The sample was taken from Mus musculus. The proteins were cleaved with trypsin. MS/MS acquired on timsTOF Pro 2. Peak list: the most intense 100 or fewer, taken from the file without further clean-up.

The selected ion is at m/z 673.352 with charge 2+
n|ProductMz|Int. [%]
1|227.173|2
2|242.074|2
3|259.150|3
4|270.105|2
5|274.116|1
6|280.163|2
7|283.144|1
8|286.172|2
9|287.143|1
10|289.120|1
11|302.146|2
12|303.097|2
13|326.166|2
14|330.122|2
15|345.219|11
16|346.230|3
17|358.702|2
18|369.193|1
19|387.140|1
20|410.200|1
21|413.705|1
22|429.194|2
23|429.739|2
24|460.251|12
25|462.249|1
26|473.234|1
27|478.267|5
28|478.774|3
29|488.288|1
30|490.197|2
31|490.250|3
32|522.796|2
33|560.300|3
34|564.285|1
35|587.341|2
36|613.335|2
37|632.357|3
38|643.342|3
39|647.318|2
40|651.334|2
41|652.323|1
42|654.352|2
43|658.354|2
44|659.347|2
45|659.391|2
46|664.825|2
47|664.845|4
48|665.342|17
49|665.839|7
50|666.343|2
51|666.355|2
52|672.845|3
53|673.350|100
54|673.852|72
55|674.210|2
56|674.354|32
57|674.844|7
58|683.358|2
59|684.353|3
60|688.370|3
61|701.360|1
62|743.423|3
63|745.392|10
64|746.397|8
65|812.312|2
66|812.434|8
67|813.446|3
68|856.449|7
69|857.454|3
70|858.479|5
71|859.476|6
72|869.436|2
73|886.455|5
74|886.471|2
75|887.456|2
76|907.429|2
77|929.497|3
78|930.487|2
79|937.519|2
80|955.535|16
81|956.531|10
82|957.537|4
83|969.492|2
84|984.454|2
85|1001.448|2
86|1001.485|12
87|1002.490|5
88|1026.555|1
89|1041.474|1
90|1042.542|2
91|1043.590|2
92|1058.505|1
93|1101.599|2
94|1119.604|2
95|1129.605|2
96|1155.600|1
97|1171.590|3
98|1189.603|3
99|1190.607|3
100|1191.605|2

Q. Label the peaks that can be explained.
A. b2-H2O = 286.172, y3 = 345.219, y4 = 460.251, b3-NH3 = 473.234, b3 = 490.250, b5 = 658.354, precursor-NH3^2 = 664.845, precursor^2 = 673.350, precursor^2+i = 673.852, precursor^2+2i = 674.354, y6 = 688.370, y8 = 856.449, y8+i = 857.454, b7-NH3 = 869.436, b7 = 886.455, b7+i = 887.456, b8-NH3 = 984.454, b8 = 1001.485, b8+i = 1002.490, b9-NH3 = 1041.474, y9 = 1042.542, b9 = 1058.505, b10 = 1171.590, y10 = 1189.603, y10+i = 1190.607, y10+2i = 1191.605

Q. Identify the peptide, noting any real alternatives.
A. RFWPAIDDGLR
Confidence: 99%